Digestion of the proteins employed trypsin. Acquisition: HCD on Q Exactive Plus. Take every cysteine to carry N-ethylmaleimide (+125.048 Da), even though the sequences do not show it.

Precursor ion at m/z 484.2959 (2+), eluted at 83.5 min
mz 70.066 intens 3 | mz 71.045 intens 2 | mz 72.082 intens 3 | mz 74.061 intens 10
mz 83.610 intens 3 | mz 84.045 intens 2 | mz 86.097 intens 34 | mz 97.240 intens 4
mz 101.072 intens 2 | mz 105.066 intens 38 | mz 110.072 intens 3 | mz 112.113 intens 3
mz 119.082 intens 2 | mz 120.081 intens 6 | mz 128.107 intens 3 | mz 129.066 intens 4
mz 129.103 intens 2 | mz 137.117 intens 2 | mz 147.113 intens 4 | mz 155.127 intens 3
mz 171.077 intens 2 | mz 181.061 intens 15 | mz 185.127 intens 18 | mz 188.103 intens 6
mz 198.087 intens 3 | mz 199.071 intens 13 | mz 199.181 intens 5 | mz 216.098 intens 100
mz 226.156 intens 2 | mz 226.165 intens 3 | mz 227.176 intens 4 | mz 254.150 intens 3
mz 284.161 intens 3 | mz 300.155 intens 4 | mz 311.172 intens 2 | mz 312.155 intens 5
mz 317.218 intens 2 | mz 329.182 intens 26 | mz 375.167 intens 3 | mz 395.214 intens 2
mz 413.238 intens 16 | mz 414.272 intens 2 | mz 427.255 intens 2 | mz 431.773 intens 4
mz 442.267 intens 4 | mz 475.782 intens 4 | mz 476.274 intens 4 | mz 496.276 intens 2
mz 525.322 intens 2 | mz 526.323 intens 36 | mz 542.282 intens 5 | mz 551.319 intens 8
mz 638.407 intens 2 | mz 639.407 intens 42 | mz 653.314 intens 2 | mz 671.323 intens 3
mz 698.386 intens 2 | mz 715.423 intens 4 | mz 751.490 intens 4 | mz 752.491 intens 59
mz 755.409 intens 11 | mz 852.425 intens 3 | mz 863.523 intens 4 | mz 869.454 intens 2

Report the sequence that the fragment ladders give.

Precursor neutral mass is 966.577 Da (m/z 484.2959, charge state 2+).

For the y series, read from the C-terminus and start from water plus a proton (19.018):
y1 185.127: +166.109 = R(+10.01)
y2 300.155: +115.028 = D
y3 413.238: +113.083 = L/I
y4 526.323: +113.085 = L/I
y5 639.407: +113.084 = L/I
y6 752.491: +113.084 = L/I
From: last y ion; to: whole peptide (MH+); difference: 215.09 = a gap that may be N + T, or Q + S (this step gives no order)

For the b series, read from the N-terminus and start from a proton (1.007):
b2 216.098: +215.091 = a gap that may be N + T, or Q + S (this step gives no order)
b3 329.182: +113.084 = L/I
b4 442.267: +113.085 = L/I

Putting the steps together: [gap 215.091]LLLLDR[Label:13C(6)15N(4)]. This is not a full sequence. L is written for L/I.

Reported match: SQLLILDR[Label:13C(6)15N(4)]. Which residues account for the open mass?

215.091 = SQ (calculated 215.091)
Whole peptide: calculated 966.574 Da, measured 966.577.

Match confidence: 0.99
Assignments:
- 84.045: imm(Q-17)
- 86.097: imm(L/I)
- 101.072: imm(Q)
- 185.127: y1
- 188.103: a2
- 198.087: b2-18
- 199.071: b2-17
- 199.181: internal-LL-28
- 216.098: b2
- 227.176: internal-LL
- 300.155: y2
- 311.172: b3-18
- 312.155: b3-17
- 329.182: b3
- 413.238: y3
- 414.272: a4
- 431.773: y7-18(2+)
- 442.267: b4
- 475.782: prec-17(2+)
- 526.323: y4
- 639.407: y5
- 752.491: y6
- 863.523: y7-17